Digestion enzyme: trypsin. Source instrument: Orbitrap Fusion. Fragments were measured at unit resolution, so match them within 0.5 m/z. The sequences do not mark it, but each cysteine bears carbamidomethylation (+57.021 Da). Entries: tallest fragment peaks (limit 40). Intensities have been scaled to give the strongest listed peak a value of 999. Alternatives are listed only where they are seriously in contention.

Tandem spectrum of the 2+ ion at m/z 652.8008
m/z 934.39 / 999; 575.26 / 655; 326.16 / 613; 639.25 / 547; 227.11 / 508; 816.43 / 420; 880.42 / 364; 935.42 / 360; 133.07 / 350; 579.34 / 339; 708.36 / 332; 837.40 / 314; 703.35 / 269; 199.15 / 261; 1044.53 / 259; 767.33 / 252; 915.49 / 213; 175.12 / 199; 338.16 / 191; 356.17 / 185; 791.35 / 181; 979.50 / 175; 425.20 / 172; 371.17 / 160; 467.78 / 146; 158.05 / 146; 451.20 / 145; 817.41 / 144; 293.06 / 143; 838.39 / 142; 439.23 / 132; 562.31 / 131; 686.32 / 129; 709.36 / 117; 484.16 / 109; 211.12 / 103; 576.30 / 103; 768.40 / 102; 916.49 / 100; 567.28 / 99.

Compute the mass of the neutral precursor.
1303.587 Da, which is the difference m/z − 1.00728 multiplied by 2.

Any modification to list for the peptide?
Yes. What should be reported: cyclisation to pyroglutamate on the N-terminus.

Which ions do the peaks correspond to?
175.12 is y1 +R, 338.16 is y2 +Y, 579.34 is y4 +QI, 708.36 is y5 +E, 837.40 is y6 +E, 934.39 is y7 +P, 467.78 is y7++, 211.12 is b2 +[Gln->pyro-Glu]-QV, 371.17 is b3 +C, 158.05 is y1-NH3, 562.31 is y4-NH3, 451.20 is b4-NH3 or y3, 709.36 is y5 M+1, 838.39 is y6 M+1, 935.42 is y7 M+1

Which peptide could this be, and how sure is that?
[Gln->pyro-Glu]-QVCPEEQIYR - 99%